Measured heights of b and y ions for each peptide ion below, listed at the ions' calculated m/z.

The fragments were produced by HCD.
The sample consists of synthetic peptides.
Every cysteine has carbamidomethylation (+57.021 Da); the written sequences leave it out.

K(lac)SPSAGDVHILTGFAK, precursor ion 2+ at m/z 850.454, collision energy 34
147.113 28 y1
218.150 11 y2
288.155 13 b2
365.218 100 y3
385.208 17 b3
472.240 12 b4
523.287 20 y5
749.456 24 y7

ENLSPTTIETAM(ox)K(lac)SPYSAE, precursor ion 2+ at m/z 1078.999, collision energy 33
148.060 32 y1
219.098 11 y2
244.093 46 b2
306.130 17 y3
357.177 22 b3
444.209 16 b4
566.246 100 y5
653.278 29 y6
856.441 16 b8

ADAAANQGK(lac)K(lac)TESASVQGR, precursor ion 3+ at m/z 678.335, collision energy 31
175.119 100 y1
187.071 12 b2
232.140 8 y2
258.108 36 b3
329.146 15 b4
360.199 20 y3
400.183 9 b5
459.267 10 y4
514.226 19 b6
546.299 35 y5
567.791 8 y10++
617.337 32 y6
642.284 22 b7
699.306 3 b8
704.369 47 y7
760.389 3 y13++
833.411 28 y8
888.448 2 y16++
899.422 7 b9
901.432 4 b17++
934.459 30 y9
1099.538 1 b10
1134.575 10 y10
1391.713 5 y12

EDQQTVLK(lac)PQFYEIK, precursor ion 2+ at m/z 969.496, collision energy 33
147.113 10 y1
245.077 2 b2
260.197 7 y2
373.135 8 b3
389.239 5 y3
501.194 5 b4
552.303 13 y4
602.242 4 b5
699.371 14 y5
701.310 4 b6
827.430 3 y6
924.483 100 y7
1014.510 1 b8
1124.599 28 y8
1237.683 28 y9
1336.751 12 y10
1437.799 10 y11

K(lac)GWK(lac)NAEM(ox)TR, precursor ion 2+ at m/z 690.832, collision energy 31
175.119 55 y1
258.145 67 b2
276.167 28 y2
423.202 19 y3
444.224 85 b3
469.224 5 y7++
552.245 18 y4
553.253 25 b8++
562.264 19 y8++
590.774 1 y9++
623.282 44 y5
644.340 29 b4
737.325 100 y6
758.383 10 b5
829.420 6 b6
937.441 54 y7
1105.498 3 b8
1123.520 19 y8
1180.542 25 y9

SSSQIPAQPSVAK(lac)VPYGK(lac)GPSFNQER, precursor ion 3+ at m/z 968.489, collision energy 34
175.071 10 b2
175.119 44 y1
390.162 14 b4
503.246 19 b5
726.349 18 y12++
877.416 24 y7
934.438 46 y8
1191.575 30 y10
1354.639 12 y11
1451.691 100 y12
1550.760 11 y13

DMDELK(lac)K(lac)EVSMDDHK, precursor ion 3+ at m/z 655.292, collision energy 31
147.113 45 y1
200.103 2 y3++
247.075 62 b2
284.172 68 y2
362.102 48 b3
366.653 5 y6++
399.199 19 y3
416.187 10 y7++
480.708 3 y8++
491.144 14 b4
502.734 1 b7++
514.226 17 y4
580.766 7 y9++
604.228 3 b5
645.266 31 y5
660.305 8 b10++
680.824 58 y10++
732.298 100 y6
737.366 19 y11++
801.888 8 y12++
831.367 73 y7
859.401 49 y13++
960.409 54 y8
1160.525 54 y9
1360.641 21 y10